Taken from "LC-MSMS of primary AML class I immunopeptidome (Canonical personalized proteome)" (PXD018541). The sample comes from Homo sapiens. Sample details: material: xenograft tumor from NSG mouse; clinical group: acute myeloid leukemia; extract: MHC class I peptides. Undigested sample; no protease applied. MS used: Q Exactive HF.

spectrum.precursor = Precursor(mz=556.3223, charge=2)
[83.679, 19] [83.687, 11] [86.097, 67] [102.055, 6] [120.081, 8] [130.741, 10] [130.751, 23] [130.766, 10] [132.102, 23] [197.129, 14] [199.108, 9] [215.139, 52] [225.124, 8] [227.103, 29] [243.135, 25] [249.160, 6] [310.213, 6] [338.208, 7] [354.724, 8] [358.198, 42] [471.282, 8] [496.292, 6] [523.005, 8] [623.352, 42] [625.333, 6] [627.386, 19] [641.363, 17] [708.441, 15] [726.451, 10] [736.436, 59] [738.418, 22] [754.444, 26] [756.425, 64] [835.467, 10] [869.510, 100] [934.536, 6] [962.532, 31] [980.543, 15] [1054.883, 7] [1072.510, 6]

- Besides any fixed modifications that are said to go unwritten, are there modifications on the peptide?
  Modifications to report: none.

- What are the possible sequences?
  ELIERIPEL
Match confidence: very strong

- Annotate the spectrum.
  86.097 is immonium L/I, 102.055 is a1, 132.102 is y1, 199.108 is internal PE-28, 215.139 is a2, 225.124 is b2-18, 227.103 is internal PE, 243.135 is b2, 338.208 is b3-18, 358.198 is y3, 471.282 is y4, 496.292 is internal ERIP, 623.352 is b5-18, 627.386 is y5, 641.363 is b5, 726.451 is a6, 736.436 is b6-18, 738.418 is y6-18, 754.444 is b6, 756.425 is y6, 869.510 is y7, 962.532 is b8-18, 980.543 is b8

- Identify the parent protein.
  Transferrin receptor protein 1 (TFRC, P02786), residues 575 to 583.

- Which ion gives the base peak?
  The ion y7 accounts for m/z 869.510: the last 7 residues (IERIPEL), charge 1+.

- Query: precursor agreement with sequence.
  The deviation from the calculated m/z of 556.3215 is +1.4 ppm.